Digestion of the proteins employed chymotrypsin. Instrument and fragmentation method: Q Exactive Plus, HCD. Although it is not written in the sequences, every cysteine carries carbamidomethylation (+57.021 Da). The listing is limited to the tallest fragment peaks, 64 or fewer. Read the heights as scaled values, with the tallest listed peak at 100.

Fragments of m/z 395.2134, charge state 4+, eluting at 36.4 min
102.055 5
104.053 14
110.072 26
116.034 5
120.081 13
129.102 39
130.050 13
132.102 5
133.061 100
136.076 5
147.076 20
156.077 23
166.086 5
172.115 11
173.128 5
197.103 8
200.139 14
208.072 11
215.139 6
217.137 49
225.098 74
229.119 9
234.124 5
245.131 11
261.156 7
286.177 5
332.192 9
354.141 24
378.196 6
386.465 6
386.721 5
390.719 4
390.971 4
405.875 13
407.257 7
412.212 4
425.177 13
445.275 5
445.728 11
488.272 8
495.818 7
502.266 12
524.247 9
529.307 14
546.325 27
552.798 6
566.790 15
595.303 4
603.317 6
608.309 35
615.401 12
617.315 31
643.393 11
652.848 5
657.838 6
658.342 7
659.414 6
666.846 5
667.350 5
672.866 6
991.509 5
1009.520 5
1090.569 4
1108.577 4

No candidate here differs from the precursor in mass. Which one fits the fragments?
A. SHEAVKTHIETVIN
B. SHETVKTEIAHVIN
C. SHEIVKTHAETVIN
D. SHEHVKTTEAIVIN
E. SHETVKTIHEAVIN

A - SHEAVKTHIETVIN. Matched b and y ion counts: 11 for A, 5 for B, 8 for C, 5 for D and 5 for E.

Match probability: 0.99
Fragment annotation: y1 = 133.061, b2 = 225.098, b3 = 354.141, b4 = 425.177, b5 = 524.247, b8^2+ = 445.728, b9^2+ = 502.266, b10^2+ = 566.790, b10^3+ = 378.196, b11^2+ = 617.315, b12^2+ = 666.846, y1-NH3 = 116.034, y2-NH3 = 229.119, b11-H2O^2+ = 608.309, b12-H2O^2+ = 657.838, a2 = 197.103, imm E = 102.055, imm H = 110.072, b12-H2O^2+ isotope = 658.342, b12^2+ isotope = 667.350